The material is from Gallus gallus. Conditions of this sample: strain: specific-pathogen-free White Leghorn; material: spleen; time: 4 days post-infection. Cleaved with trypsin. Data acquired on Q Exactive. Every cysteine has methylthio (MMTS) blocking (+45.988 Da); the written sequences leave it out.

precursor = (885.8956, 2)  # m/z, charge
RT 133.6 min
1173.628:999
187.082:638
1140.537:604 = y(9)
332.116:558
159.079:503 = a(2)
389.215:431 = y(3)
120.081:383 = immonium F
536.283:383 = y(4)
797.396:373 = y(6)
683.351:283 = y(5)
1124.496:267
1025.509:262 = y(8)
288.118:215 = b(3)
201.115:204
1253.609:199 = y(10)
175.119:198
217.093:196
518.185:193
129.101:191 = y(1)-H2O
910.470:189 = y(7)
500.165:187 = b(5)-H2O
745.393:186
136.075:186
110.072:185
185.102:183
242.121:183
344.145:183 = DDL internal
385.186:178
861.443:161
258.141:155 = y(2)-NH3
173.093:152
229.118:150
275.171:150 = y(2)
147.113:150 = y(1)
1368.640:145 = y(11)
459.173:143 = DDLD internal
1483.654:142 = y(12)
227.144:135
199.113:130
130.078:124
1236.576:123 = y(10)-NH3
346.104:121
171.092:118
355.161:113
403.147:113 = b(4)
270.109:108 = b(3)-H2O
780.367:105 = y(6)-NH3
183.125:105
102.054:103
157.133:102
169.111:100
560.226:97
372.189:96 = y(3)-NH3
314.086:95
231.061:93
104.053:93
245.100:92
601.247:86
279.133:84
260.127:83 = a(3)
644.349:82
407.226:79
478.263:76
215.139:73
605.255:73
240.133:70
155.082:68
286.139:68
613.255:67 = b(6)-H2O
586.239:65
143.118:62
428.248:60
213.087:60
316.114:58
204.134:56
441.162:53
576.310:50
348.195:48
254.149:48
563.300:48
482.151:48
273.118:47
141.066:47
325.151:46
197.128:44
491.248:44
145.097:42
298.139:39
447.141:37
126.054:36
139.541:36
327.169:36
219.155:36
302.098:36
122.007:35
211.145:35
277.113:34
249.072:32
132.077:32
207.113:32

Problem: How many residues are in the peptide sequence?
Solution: 15 residues in total.

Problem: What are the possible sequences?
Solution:
#1 DATDDLDDLNFFNQK (0.99)

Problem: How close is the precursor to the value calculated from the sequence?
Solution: The theoretical m/z is 885.8945, which gives an error of +1.3 ppm.

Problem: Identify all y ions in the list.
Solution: y1, y2, y3, y4, y5, y6, y7, y8, y9, y10, y11 and y12.

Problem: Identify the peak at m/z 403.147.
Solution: You are looking at b(4) at m/z 403.147, which corresponds to the first 4 residues (DATD), charge 1+.

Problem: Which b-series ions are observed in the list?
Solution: b3 and b4.